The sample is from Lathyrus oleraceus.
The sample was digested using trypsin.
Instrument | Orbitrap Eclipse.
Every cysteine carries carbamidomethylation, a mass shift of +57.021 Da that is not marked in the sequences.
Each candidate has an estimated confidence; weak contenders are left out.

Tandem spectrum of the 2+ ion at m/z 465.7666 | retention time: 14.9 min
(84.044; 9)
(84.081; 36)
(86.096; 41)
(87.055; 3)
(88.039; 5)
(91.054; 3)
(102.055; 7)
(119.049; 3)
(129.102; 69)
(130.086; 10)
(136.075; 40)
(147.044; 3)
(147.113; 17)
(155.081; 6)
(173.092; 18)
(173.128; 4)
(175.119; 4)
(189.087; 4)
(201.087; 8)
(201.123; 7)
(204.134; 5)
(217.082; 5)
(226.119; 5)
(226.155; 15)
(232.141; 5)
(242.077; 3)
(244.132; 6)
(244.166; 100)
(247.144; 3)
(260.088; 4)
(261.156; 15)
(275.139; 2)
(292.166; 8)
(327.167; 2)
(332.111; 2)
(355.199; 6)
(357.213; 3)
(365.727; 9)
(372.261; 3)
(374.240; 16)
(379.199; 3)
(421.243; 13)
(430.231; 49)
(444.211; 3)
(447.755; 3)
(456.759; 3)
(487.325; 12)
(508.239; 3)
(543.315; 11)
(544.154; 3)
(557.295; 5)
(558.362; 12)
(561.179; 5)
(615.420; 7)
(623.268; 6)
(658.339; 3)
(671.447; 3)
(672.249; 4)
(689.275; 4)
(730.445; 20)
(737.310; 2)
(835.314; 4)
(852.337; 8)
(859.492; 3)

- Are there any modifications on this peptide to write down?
  No reportable modification.

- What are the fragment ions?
  147.113: y1 +K
204.134: y2 +G
261.156: y3 +G
374.240: y4 +L
487.325: y5 +I
244.166: y5(2+)
615.420: y6 +K
730.445: y7 +D
365.727: y7(2+)
859.492: y8 +E
201.087: b2 +AE
444.211: b4 +DK
557.295: b5 +I
129.102: y1-18
130.086: y1-17
244.132: y3-17
357.213: y4-17
421.243: y8-18(2+)
355.199: b7-18(2+)
173.092: a2
456.759: parent-18(2+)
84.044: Imm-E-18
84.081: Imm-K-17
86.096: Imm-L/I
88.039: Imm-D
102.055: Imm-E

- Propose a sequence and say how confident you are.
  AEDKILGGK (99%)

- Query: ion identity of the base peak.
  Ion y5(2+) is the peak at m/z 244.166: the last 5 residues (ILGGK), charge 2+.

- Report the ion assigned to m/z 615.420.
  The ion observed at m/z 615.420 is y6. It represents the last 6 residues (KILGGK), charge 1+.

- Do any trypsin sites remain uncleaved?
  1 left uncut: after K4.